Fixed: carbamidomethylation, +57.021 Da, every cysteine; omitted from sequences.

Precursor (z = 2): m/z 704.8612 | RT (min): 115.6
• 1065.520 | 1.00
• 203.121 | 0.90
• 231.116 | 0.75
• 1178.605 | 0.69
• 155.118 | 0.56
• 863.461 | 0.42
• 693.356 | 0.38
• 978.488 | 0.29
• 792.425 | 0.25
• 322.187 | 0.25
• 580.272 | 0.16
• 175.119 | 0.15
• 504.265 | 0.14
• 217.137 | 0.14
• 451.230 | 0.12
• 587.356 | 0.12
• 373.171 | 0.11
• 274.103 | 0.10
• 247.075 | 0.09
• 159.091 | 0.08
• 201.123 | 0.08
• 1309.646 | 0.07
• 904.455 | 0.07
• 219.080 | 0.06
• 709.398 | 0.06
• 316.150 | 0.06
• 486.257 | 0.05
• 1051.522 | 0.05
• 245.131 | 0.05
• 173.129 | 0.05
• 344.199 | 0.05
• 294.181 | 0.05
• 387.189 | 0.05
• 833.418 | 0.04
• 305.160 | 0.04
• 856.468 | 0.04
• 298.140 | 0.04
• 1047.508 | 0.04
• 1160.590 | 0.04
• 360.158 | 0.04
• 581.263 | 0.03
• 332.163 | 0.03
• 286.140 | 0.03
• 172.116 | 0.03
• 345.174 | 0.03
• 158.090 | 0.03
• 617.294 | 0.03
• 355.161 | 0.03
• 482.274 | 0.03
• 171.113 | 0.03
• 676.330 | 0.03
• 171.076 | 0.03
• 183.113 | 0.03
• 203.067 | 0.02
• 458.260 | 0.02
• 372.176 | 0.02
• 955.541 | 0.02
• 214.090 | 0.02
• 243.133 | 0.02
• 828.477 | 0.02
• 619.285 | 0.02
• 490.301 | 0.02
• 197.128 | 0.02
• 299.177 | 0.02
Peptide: VMISDAVLEEFR (prob. 0.99)
Theoretical neutral mass: 1407.7068 Da
Precursor mass error: +0.7 ppm
Explained intensity: 78%
Bond coverage: 11 of 11
Neutral mass: 1407.708 Da
Stretches of unproven order: none
Marked peaks: y1-NH3 = 158.090 | internal AV = 171.113 | internal IS-CO = 173.129 | y1 = 175.119 | internal IS-H2O = 183.113 | internal IS = 201.123 | internal SD = 203.067 | a2 = 203.121 | internal MI-CO = 217.137 | b2 = 231.116 | internal LE = 243.133 | internal MI = 245.131 | internal SDA = 274.103 | internal DAV = 286.140 | internal ISD-H2O = 298.140 | y2-NH3 = 305.160 | internal ISD = 316.150 | y2 = 322.187 | internal MIS = 332.163 | b3 = 344.199 | internal LEE = 372.176 | internal SDAV = 373.171 | internal ISDA = 387.189 | y3 = 451.230 | y4 = 580.272 | b6 = 617.294 | y5-NH3 = 676.330 | y5 = 693.356 | y6 = 792.425 | y7 = 863.461 | y8 = 978.488 | y9-H2O = 1047.508 | y9 = 1065.520 | y10-H2O = 1160.590 | y10 = 1178.605 | y11 = 1309.646
Likely co-fragmented peptide: LRPDVQFVEEQWPPVFK (3+), giving y2 = 294.181 | b4 = 482.274 | y4 = 490.301 | y5 = 587.356 | b6 = 709.398 | b7 = 856.468 | b8 = 955.541

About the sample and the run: The study's record names Alteromonas macleodii and Ruegeria pomeroyi DSS-3. Sample details: strain: DSS-3; material: cells; medium: glucose + acetate. Digestion enzyme: trypsin. Instrument of acquisition: Orbitrap Fusion.